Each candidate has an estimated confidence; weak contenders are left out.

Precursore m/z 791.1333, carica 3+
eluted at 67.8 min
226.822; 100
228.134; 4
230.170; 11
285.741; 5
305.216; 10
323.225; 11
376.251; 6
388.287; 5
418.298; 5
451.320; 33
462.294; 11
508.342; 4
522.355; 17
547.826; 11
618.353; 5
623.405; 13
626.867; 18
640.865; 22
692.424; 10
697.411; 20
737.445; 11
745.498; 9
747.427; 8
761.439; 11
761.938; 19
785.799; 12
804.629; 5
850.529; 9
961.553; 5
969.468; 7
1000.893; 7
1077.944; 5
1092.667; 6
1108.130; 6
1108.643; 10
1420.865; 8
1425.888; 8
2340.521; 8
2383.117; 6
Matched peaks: whole tag at 305.216, y1+ at 451.320, b3++ at 462.294, y2+ at 522.355, b5++ at 547.826, y3+ at 623.405, b6++ at 640.865, b7++ at 697.411, y4+ at 737.445, b8++ at 761.439, b8++ iso1 at 761.938, y5+ at 850.529, y6-NH3+ at 961.553
Suggested sequence: (tmtpro)-K(tmtpro)ADNGWLQLNTAK(tmtpro) - 0.99
Elemental formula: C88[13C]21H178N22[15N]6O29
Calculated mass: 2370.3841 Da
Intensity explained: 40%
Bonds covered: 9 of 12
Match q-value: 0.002

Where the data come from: Digestion protease: trypsin. Spectra from Orbitrap Fusion Lumos.